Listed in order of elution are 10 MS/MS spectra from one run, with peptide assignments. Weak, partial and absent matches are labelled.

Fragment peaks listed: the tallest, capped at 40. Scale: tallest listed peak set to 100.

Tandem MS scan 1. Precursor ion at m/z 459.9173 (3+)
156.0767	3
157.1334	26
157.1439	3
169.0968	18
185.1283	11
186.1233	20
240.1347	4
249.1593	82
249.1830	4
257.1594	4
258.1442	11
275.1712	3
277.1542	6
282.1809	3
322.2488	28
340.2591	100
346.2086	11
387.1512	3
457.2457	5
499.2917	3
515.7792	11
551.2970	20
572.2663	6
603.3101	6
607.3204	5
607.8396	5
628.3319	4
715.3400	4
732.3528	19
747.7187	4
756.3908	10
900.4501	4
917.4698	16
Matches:
1. YIAIK(cam)EEQAQK: likely, 75%
2. something else: unlikely, 25%
Ion assignments:
156.0767	3	?
157.1334	26	internal-IA-CO
157.1439	3	?
169.0968	18	?
185.1283	11	internal-IA
186.1233	20	?
240.1347	4	?
249.1593	82	a(2)
249.1830	4	?
257.1594	4	y(2)-H2O
258.1442	11	y(2)-NH3
275.1712	3	y(2)
277.1542	6	b(2)
282.1809	3	?
322.2488	28	?
340.2591	100	?
346.2086	11	y(3)
387.1512	3	internal-EEQ
457.2457	5	?
499.2917	3	?
515.7792	11	y(8)++
551.2970	20	y(9)++
572.2663	6	internal-K(cam)EEQ
603.3101	6	y(5)
607.3204	5	?
607.8396	5	y(10)++
628.3319	4	?
715.3400	4	?
732.3528	19	y(6)
747.7187	4	?
756.3908	10	?
900.4501	4	y(7)-NH3
917.4698	16	y(7)

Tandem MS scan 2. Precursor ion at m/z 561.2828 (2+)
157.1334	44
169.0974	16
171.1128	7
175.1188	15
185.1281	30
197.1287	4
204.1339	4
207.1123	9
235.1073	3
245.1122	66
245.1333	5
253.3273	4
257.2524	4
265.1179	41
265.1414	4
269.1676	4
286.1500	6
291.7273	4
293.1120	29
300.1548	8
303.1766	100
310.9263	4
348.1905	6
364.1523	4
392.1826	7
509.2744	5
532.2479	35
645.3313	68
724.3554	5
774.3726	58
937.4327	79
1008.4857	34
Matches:
1. LAYEINN(deam)QR: probable, 95%
Chemical formula: C48H76N14O17
Ion assignments:
157.1334	44	a(2)
169.0974	16	?
171.1128	7	?
175.1188	15	y(1)
185.1281	30	b(2)
197.1287	4	?
204.1339	4	?
207.1123	9	internal-AY-CO
235.1073	3	internal-AY
245.1122	66	?
245.1333	5	?
253.3273	4	?
257.2524	4	?
265.1179	41	internal-YE-CO
265.1414	4	?
269.1676	4	?
286.1500	6	y(2)-NH3
291.7273	4	?
293.1120	29	internal-YE
300.1548	8	?
303.1766	100	y(2)
310.9263	4	?
348.1905	6	b(3)
364.1523	4	internal-AYE
392.1826	7	?
509.2744	5	?
532.2479	35	y(4)
645.3313	68	y(5)
724.3554	5	?
774.3726	58	y(6)
937.4327	79	y(7)
1008.4857	34	?

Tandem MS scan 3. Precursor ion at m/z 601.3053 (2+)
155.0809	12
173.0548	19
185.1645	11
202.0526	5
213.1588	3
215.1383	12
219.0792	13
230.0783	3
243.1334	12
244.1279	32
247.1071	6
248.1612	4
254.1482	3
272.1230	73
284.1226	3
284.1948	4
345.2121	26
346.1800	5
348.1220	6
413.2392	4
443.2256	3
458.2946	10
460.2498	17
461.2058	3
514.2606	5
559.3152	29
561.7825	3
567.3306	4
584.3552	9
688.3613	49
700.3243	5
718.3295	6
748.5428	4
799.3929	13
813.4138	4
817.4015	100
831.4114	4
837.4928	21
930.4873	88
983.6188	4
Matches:
1. DGVIEEVRGEV: likely, 80%
2. something else: unlikely, 20%
Ion assignments:
155.0809	12	?
173.0548	19	b(2)
185.1645	11	internal-VI-CO
202.0526	5	?
213.1588	3	internal-VI
215.1383	12	internal-IE-CO
219.0792	13	?
230.0783	3	?
243.1334	12	internal-IE
244.1279	32	a(3)
247.1071	6	?
248.1612	4	?
254.1482	3	?
272.1230	73	b(3)
284.1226	3	?
284.1948	4	?
345.2121	26	?
346.1800	5	?
348.1220	6	?
413.2392	4	?
443.2256	3	y(4)-NH3
458.2946	10	?
460.2498	17	y(4)
461.2058	3	?
514.2606	5	internal-EEVR
559.3152	29	y(5)
561.7825	3	?
567.3306	4	?
584.3552	9	?
688.3613	49	y(6)
700.3243	5	?
718.3295	6	?
748.5428	4	?
799.3929	13	y(7)-H2O
813.4138	4	?
817.4015	100	y(7)
831.4114	4	?
837.4928	21	?
930.4873	88	y(8)
983.6188	4	?

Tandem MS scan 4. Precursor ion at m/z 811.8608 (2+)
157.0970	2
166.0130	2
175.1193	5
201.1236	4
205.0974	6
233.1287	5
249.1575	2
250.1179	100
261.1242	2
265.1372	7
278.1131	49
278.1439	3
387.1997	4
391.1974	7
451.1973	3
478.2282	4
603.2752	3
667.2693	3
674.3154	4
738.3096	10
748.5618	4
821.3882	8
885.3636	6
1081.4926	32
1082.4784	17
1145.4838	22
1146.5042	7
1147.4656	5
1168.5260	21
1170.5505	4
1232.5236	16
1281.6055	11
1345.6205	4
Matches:
1. (cam)-GYISPYFATDM(ox)ER: likely, 70%
2. something else: unlikely, 30%
Ion assignments:
157.0970	2	?
166.0130	2	?
175.1193	5	y(1)
201.1236	4	internal-IS
205.0974	6	?
233.1287	5	internal-PY-CO
249.1575	2	?
250.1179	100	a(2)
261.1242	2	internal-PY
265.1372	7	?
278.1131	49	b(2)
278.1439	3	?
387.1997	4	y(3)-CH4SO
391.1974	7	b(3)
451.1973	3	y(3)
478.2282	4	b(4)
603.2752	3	y(5)-CH4SO
667.2693	3	y(5)
674.3154	4	?
738.3096	10	y(6)
748.5618	4	?
821.3882	8	?
885.3636	6	y(7)
1081.4926	32	y(9)-CH4SO
1082.4784	17	?
1145.4838	22	y(9)
1146.5042	7	?
1147.4656	5	?
1168.5260	21	y(10)-CH4SO
1170.5505	4	?
1232.5236	16	y(10)
1281.6055	11	y(11)-CH4SO
1345.6205	4	y(11)

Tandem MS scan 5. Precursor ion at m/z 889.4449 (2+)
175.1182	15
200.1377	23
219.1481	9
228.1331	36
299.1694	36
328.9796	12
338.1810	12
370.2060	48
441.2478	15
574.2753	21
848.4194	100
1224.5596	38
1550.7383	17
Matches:
1. (cam)-AVAAALFNDPNAVEYR: likely, 75%
2. something else: unlikely, 25%
Ion assignments:
175.1182	15	y(1)
200.1377	23	a(2)
219.1481	9	?
228.1331	36	b(2)
299.1694	36	b(3)
328.9796	12	?
338.1810	12	y(2)
370.2060	48	b(4)
441.2478	15	b(5)
574.2753	21	?
848.4194	100	y(7)
1224.5596	38	y(10)
1550.7383	17	y(14)

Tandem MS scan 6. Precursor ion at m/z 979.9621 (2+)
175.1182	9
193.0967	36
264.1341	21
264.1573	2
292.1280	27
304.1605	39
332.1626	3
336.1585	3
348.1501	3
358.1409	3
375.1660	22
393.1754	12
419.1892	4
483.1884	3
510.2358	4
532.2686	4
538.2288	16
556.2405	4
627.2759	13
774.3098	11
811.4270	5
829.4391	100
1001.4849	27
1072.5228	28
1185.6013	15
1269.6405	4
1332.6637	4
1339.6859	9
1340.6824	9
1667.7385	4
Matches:
1. (cam)-YATYAM(ox)LAGDPSILDER: likely, 75%
2. something else: unlikely, 25%
Ion assignments:
175.1182	9	y(1)
193.0967	36	a(1)
264.1341	21	a(2)
264.1573	2	?
292.1280	27	b(2)
304.1605	39	y(2)
332.1626	3	internal-AM(ox)L
336.1585	3	?
348.1501	3	?
358.1409	3	?
375.1660	22	b(3)-H2O
393.1754	12	b(3)
419.1892	4	y(3)
483.1884	3	internal-TYAM(ox)
510.2358	4	?
532.2686	4	y(4)
538.2288	16	b(4)-H2O
556.2405	4	b(4)
627.2759	13	b(5)
774.3098	11	b(6)
811.4270	5	y(7)-H2O
829.4391	100	y(7)
1001.4849	27	y(9)
1072.5228	28	y(10)
1185.6013	15	y(11)
1269.6405	4	?
1332.6637	4	?
1339.6859	9	y(13)-CH4SO
1340.6824	9	y(13)-CH4SO isotope
1667.7385	4	?

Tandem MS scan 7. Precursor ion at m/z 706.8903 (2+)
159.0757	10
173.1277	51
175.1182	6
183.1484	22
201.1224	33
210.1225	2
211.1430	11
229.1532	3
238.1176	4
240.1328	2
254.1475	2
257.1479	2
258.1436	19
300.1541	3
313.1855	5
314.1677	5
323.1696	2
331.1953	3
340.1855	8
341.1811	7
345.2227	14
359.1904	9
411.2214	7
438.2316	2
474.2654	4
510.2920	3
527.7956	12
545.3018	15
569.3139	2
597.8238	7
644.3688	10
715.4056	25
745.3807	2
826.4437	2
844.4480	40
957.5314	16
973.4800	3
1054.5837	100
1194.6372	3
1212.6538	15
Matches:
1. SLGTPIEAVAE(me)GVR: likely, 65%
2. SLGTPIEAVAEGVR(me): unlikely, 10%
3. something else: unlikely, 25%
The site of the modification is ambiguous.
Ion assignments (best match):
159.0757	10	internal-GT
173.1277	51	a(2)
175.1182	6	y(1)
183.1484	22	internal-PI-CO
201.1224	33	b(2)
210.1225	2	?
211.1430	11	internal-PI
229.1532	3	?
238.1176	4	?
240.1328	2	b(3)-H2O
254.1475	2	?
257.1479	2	?
258.1436	19	b(3)
300.1541	3	internal-EAV
313.1855	5	?
314.1677	5	internal-IEA
323.1696	2	?
331.1953	3	a(4)
340.1855	8	internal-PIE
341.1811	7	b(4)-H2O
345.2227	14	?
359.1904	9	b(4)
411.2214	7	internal-PIEA
438.2316	2	b(5)-H2O
474.2654	4	y(4)
510.2920	3	internal-PIEAV
527.7956	12	y(10)++
545.3018	15	y(5)
569.3139	2	y(11)-H2O++
597.8238	7	y(12)-H2O++
644.3688	10	y(6)
715.4056	25	y(7)
745.3807	2	?
826.4437	2	y(8)-H2O
844.4480	40	y(8)
957.5314	16	y(9)
973.4800	3	?
1054.5837	100	y(10)
1194.6372	3	y(12)-H2O
1212.6538	15	y(12)

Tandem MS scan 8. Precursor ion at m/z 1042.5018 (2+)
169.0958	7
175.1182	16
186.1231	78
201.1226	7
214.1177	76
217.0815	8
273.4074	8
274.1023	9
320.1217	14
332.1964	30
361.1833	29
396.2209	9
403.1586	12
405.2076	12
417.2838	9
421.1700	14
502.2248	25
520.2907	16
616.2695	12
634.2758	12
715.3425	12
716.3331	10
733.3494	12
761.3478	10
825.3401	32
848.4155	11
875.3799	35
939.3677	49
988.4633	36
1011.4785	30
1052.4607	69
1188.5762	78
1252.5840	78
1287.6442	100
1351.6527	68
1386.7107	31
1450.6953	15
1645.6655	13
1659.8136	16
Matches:
1. NVFGDTVVSIVSGMSE(cam)TER: unlikely, 20%
2. NVFGDTVVSIVSGM(cam)SETER: unlikely, 15%
3. something else: likely, 65%
The site of the modification is ambiguous.
Ion assignments (best match):
169.0958	7	?
175.1182	16	y(1)
186.1231	78	a(2)
201.1226	7	internal-TV
214.1177	76	b(2)
217.0815	8	internal-DT
273.4074	8	?
274.1023	9	internal-SE(cam)
320.1217	14	internal-FGD
332.1964	30	?
361.1833	29	b(3)
396.2209	9	?
403.1586	12	?
405.2076	12	y(3)
417.2838	9	?
421.1700	14	internal-FGDT
502.2248	25	?
520.2907	16	?
616.2695	12	b(6)-H2O
634.2758	12	b(6)
715.3425	12	b(7)-H2O
716.3331	10	b(7)-NH3
733.3494	12	b(7)
761.3478	10	?
825.3401	32	?
848.4155	11	?
875.3799	35	?
939.3677	49	?
988.4633	36	?
1011.4785	30	?
1052.4607	69	y(9)
1188.5762	78	?
1252.5840	78	y(11)
1287.6442	100	?
1351.6527	68	y(12)
1386.7107	31	?
1450.6953	15	y(13)
1645.6655	13	?
1659.8136	16	?

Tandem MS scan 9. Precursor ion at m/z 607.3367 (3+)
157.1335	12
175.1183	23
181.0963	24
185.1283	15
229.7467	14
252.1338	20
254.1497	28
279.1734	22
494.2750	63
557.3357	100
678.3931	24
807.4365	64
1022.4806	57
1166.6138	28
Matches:
1. ALSLPTAPYVEALTFAR: probable, 90%
Chemical formula: C85H134N20O24
Ion assignments:
157.1335	12	a(2)
175.1183	23	y(1)
181.0963	24	?
185.1283	15	b(2)
229.7467	14	?
252.1338	20	?
254.1497	28	b(3)-H2O
279.1734	22	?
494.2750	63	y(4)
557.3357	100	?
678.3931	24	y(6)
807.4365	64	y(7)
1022.4806	57	?
1166.6138	28	y(10)

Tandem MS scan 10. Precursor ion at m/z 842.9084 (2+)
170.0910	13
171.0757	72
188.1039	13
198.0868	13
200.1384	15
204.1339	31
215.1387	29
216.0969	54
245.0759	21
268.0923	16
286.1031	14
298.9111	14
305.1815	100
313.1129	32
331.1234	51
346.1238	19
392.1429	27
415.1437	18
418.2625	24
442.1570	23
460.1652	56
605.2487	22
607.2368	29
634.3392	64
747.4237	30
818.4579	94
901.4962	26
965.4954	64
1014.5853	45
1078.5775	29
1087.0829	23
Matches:
1. (cam)-GTDEFLM(ox)ALSELTGK: likely, 70%
2. something else: unlikely, 30%
Ion assignments:
170.0910	13	?
171.0757	72	?
188.1039	13	a(2)
198.0868	13	b(2)-H2O
200.1384	15	?
204.1339	31	y(2)
215.1387	29	internal-LT
216.0969	54	b(2)
245.0759	21	internal-DE
268.0923	16	?
286.1031	14	?
298.9111	14	?
305.1815	100	y(3)
313.1129	32	b(3)-H2O
331.1234	51	b(3)
346.1238	19	internal-TDE
392.1429	27	internal-DEF
415.1437	18	?
418.2625	24	y(4)
442.1570	23	b(4)-H2O
460.1652	56	b(4)
605.2487	22	?
607.2368	29	b(5)
634.3392	64	y(6)
747.4237	30	y(7)
818.4579	94	y(8)
901.4962	26	y(9)-CH4SO
965.4954	64	y(9)
1014.5853	45	y(10)-CH4SO
1078.5775	29	y(10)
1087.0829	23	?

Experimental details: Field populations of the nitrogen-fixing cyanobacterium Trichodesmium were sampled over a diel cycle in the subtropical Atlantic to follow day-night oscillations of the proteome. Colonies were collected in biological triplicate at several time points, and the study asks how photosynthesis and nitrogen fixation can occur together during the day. Experimental condition: organism: Trichodesmium; material: colonies of mixed morphology; setting: open ocean surface, subtropical Atlantic; extract: SDS protein extract, tryptic digest. Enzyme: trypsin. Instrument: Q Exactive HF.